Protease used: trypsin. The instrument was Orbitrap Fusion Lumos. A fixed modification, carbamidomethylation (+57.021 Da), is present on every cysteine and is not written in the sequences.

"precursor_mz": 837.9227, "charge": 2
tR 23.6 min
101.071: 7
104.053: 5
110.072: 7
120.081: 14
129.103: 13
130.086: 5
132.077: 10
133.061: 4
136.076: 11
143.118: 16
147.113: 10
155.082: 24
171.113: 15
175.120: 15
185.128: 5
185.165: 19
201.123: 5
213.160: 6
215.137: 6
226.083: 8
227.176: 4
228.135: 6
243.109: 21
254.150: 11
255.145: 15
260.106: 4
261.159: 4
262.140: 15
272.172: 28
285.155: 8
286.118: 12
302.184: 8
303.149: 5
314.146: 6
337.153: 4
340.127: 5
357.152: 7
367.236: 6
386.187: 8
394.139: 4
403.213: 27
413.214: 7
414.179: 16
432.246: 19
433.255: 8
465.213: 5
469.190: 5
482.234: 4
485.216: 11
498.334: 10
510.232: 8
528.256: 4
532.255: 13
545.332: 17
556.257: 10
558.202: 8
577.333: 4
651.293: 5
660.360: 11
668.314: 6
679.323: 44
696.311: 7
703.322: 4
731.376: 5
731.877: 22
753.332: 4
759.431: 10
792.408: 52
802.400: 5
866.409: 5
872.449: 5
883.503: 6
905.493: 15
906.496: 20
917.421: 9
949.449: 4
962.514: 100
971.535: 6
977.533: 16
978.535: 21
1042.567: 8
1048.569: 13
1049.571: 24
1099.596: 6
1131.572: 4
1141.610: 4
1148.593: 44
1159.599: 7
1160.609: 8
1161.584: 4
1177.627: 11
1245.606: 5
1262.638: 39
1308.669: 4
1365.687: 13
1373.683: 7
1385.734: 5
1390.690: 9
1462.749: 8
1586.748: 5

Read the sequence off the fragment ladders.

From precursor m/z 837.9227 and charge 2+, the neutral mass comes to 1673.831 Da.

y series, read from the C-terminus, beginning at water plus a proton (19.018):
y1 175.120: +156.102 = R
y2 272.172: +97.052 = P
y3 403.213: +131.041 = M
y4 532.255: +129.042 = E
y5 679.323: +147.068 = F
y6 792.408: +113.085 = L/I
y7 905.493: +113.085 = L/I
y8 962.514: +57.021 = G
y9 1148.593: +186.079 = W
y10 1262.638: +114.045 = N
y11 1390.690: +128.052 = Q
Subtract the last y ion from the whole peptide (MH+): 284.15 = a gap (could be Q + R, in either order)

b ladder (N-terminus first), start = proton (1.007):
b2 171.113: +170.106 = a gap (could be A + V, or G + L/I, in either order)
b3 285.155: +114.042 = N
b4 413.214: +128.059 = Q

From these steps alone: {170.106}NQNWGLLFEMPR. L stands for leucine or isoleucine, which have the same mass.

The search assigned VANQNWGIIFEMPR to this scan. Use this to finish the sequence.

- VA: calculated 170.106, observed 170.106
Peptide mass: 1673.835 Da (calculated).

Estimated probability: 0.99
Assigned peaks: 175.120: y1+, 272.172: y2+, 403.213: y3+, 532.255: y4+, 679.323: y5+, 792.408: y6+, 905.493: y7+, 962.514: y8+, 1148.593: y9+, 1262.638: y10+, 1390.690: y11+, 171.113: b2+, 285.155: b3+, 413.214: b4+, 255.145: y2-NH3+, 386.187: y3-NH3+, 1131.572: y9-NH3+, 1245.606: y10-NH3+, 510.232: b5-NH3+, 696.311: b6-NH3+, 753.332: b7-NH3+, 866.409: b8-NH3+, 143.118: a2+, 227.176: int(II), 243.109: int(NQ), 261.159: int(IF), 314.146: int(ANQ), 357.152: int(NQN), 101.071: Imm-Q, 104.053: Imm-M, 120.081: Imm-F
Likely also present: VLPGMQAAFVDIGLDK (2+), giving 147.113: y1+, 213.160: b2+, 262.140: y2+, 367.236: b4+, 432.246: y4+, 545.332: y5+, 660.360: y6+, 906.496: y8+, 977.533: y9+, 1048.569: y10+